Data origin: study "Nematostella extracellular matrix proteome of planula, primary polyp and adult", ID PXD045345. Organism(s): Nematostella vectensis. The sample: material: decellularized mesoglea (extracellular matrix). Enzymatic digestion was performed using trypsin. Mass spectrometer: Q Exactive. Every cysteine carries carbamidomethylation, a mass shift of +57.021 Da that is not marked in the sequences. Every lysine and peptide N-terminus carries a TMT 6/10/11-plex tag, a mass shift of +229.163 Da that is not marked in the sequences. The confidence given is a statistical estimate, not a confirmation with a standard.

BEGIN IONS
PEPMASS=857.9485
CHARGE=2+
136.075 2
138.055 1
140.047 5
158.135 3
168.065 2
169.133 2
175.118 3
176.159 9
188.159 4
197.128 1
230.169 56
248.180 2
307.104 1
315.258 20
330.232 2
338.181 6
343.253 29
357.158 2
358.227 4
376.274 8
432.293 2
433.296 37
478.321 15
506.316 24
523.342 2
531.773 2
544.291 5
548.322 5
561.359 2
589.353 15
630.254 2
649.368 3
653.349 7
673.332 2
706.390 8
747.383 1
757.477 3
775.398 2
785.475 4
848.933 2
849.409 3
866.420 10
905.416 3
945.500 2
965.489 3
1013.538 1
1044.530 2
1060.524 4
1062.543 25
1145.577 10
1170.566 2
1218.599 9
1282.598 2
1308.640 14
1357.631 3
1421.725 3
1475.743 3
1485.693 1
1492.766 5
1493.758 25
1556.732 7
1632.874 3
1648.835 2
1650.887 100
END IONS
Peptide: IYM[Oxidation]PVCGTDGK (99%)
Molecular formula: C69[13C]8H125N15[15N]2O22S2
Monoisotopic mass: 1713.8836 Da
Precursor error: -0.6 ppm
Backbone bonds with an ion: 10 of 10
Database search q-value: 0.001
Protein: Kazal-like domain-containing protein (NEMVEDRAFT_v1g205537, A7S1Y8)
Protein positions: 86-96
Organism: Nematostella vectensis
Neutral mass: 1713.882 Da
Peptide ends: one end was not made by the enzyme
Order not shown by the fragments: none
Annotated peaks:
mz,ion
136.075,Imm-Y
230.169,cleaved tag
315.258,a(1)
343.253,b(1)
357.158,internal PVC
376.274,y(1)
433.296,y(2)
478.321,a(2)
506.316,b(2)
531.773,y(8)++
548.322,y(3)
589.353,b(3)-CH4SO
630.254,internal PVCGTD
649.368,y(4)
653.349,b(3)
706.390,y(5)
785.475,b(5)-CH4SO
848.933,parent-H2O++
866.420,y(6)
945.500,b(6)-CH4SO
965.489,y(7)
1044.530,y(8)-H2O
1062.543,y(8)
1145.577,y(9)-CH4SO
1218.599,b(9)-CH4SO
1282.598,b(9)
1308.640,y(10)-CH4SO